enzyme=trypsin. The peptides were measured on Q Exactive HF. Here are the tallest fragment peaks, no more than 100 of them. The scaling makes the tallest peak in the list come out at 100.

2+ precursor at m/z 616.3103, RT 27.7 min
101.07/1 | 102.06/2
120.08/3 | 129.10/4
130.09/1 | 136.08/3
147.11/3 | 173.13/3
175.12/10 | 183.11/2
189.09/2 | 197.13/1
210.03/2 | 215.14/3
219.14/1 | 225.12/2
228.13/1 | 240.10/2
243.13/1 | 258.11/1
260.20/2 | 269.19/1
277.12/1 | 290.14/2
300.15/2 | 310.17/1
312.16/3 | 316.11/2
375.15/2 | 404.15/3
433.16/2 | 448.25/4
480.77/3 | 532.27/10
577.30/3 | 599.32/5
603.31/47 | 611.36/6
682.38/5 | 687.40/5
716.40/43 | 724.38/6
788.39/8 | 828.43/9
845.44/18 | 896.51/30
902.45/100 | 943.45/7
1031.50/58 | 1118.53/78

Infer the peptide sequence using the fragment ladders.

Precursor m/z 616.3103 at 2+ works out to 1230.606 Da neutral mass.

The y series is read from the C-terminus and starts from water plus a proton (19.018):
y1 175.12: +156.10 = R
y2 290.14: +115.02 = D
y4 532.27: +242.13 = perhaps E + L/I, or K + N (order unknown)
y5 603.31: +71.04 = A
y6 716.40: +113.09 = L/I
y7 845.44: +129.04 = E
y8 902.45: +57.01 = G
y9 1031.50: +129.05 = E
y10 1118.53: +87.03 = S
Difference between MH+ and the last y ion: 113.08 = L/I

The steps fix LSEGELA[242.13]DR, where a mass stands for residues that they leave open. L = Leu or Ile.

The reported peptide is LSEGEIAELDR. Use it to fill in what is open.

EL accounts for the 242.13 gap (calc. 242.127).
Its calculated mass is 1230.609 Da, and the precursor gives 1230.606.

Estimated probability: 0.99
Fragment ions: Imm-E 102.06, a2 173.13, y1 175.12, b2-H2O 183.11, internal-EI-CO 215.14, internal-EI-H2O 225.12, internal-EI 243.13, y2 290.14, internal-GEI 300.15, b3-H2O 312.16, internal-EGE 316.11, y4 532.27, y5 603.31, y6 716.40, y7 845.44, y8 902.45, y9 1031.50, y10 1118.53